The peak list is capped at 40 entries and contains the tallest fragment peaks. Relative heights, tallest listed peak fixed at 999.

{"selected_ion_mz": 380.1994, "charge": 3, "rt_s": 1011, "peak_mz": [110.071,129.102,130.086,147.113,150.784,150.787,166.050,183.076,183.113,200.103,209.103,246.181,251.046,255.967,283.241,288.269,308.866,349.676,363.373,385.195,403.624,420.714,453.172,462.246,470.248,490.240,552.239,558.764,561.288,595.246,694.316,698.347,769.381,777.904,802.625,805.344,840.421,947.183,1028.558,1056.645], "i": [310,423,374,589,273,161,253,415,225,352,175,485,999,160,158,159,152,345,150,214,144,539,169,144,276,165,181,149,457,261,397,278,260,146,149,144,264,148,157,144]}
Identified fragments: 147.113 [y1], 420.714 [y8 2+], 246.181 [y2], 561.288 [y5], 129.102 [y1-H2O], 183.076 [b2-NH3], 130.086 [y1-NH3], 200.103 [b2], 349.676 [y6 2+], 110.071 [H immonium], 698.347 [y6], 470.248 [y9 2+], 840.421 [y8], 769.381 [y7], 385.195 [y7 2+], 209.103 [internal AH], 453.172 [internal HGEE]
Putative peptide: AQVAAHGEEVK, confident
PTMs: none | Theoretical neutral mass: 1137.5778 Da | Error: -1.3 ppm | Species: Chlamydomonas reinhardtii | Observed mass: 1137.576 Da

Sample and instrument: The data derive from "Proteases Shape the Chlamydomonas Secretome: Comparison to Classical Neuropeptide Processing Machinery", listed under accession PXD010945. The sample was sourced from Chlamydomonas reinhardtii. Sample details: material: soluble secretome of mating gametes; extract: SDS-PAGE gel slice, tryptic digest. The enzyme used for digestion was trypsin. The instrument in this experiment was Orbitrap Fusion.